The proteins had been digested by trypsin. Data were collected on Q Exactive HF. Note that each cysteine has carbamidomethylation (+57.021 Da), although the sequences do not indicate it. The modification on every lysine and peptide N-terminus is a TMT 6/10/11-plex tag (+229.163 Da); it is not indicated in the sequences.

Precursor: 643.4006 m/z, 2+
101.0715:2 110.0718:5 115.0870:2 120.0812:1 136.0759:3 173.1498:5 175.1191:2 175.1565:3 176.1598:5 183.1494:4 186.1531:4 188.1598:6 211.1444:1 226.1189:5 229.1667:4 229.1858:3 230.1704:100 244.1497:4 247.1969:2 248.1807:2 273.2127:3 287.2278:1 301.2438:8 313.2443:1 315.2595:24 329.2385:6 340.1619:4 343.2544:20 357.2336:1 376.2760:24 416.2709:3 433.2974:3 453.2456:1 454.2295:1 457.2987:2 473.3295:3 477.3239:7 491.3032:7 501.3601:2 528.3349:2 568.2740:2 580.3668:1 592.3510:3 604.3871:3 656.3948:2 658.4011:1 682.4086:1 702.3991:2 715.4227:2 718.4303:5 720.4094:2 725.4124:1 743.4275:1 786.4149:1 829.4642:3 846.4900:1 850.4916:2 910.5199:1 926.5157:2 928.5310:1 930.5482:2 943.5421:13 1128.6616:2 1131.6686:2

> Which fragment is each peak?
mz,ion
101.07,imm Q
230.17,intact tag
315.26,a1
340.16,internal PQN
343.25,b1
376.28,y1
453.25,internal PQNL
491.30,y2
568.27,internal PQNLD
604.39,y3
682.41,b4
718.43,y4
829.46,y5-NH3
846.49,y5
910.52,b6
926.52,y6-NH3
943.54,y6

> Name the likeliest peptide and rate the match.
LPQNLDK
Confidence: very high, 99%